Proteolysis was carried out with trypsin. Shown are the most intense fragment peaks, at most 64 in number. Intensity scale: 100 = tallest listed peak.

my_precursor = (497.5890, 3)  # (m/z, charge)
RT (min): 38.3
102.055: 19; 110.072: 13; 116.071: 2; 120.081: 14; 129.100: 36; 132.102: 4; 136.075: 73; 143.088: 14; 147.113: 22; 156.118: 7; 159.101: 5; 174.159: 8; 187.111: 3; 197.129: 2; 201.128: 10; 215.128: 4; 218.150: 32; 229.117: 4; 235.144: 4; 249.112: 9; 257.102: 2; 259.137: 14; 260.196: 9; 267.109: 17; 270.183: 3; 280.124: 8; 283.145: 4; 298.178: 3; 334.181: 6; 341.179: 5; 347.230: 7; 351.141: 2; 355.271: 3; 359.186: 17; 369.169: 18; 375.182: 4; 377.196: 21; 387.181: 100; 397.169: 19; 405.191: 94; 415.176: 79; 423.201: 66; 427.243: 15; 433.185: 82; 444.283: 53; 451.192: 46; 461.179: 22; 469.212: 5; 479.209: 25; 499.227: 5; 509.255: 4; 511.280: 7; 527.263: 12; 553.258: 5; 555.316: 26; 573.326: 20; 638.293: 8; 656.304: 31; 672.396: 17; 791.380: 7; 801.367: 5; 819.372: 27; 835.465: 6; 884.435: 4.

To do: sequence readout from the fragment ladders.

With m/z 497.5890 and charge 3+, the precursor has a neutral mass of 1489.745 Da.

y series, read from the C-terminus, starting from water plus a proton (19.018):
y1 147.113: +128.095 = K
y2 260.196: +113.083 = L/I
y3 347.230: +87.034 = S
y4 444.283: +97.053 = P
y5 573.326: +129.043 = E
y6 672.396: +99.070 = V
y7 835.465: +163.069 = Y
Delta mass, final y ion to intact peptide (MH+): 655.29 = residues not identified by this step

Beginning at a proton (1.007), read the b ions from the N-terminus:
b2 267.109: +266.102 = a gap that could be E + H
b4 527.263: +260.154 = a gap that could be F + L/I
b5 656.304: +129.041 = E
b6 819.372: +163.068 = Y

Combined: [266.102 Da][260.154 Da]EYVEPSLK. These steps give only the mass of each gap. Mass does not tell L from I, so L stands for either.

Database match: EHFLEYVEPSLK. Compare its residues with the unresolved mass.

The gap of 266.102 is EH, calculated 266.102.
The gap of 260.154 is FL, calculated 260.152.
Its calculated mass is 1489.745 Da, and the precursor gives 1489.745.

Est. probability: 99%
Peaks accounted for: y1 at 147.113, y2 at 260.196, y3 at 347.230, y4 at 444.283, y5 at 573.326, y6 at 672.396, y7 at 835.465, b2 at 267.109, b4 at 527.263, b5 at 656.304, b6 at 819.372, y5-H2O at 555.316, b4-H2O at 509.255, b5-H2O at 638.293, b6-H2O at 801.367, a1 at 102.055, a6 at 791.380, internal-PSL at 298.178, immonium H at 110.072, immonium F at 120.081, immonium Y at 136.075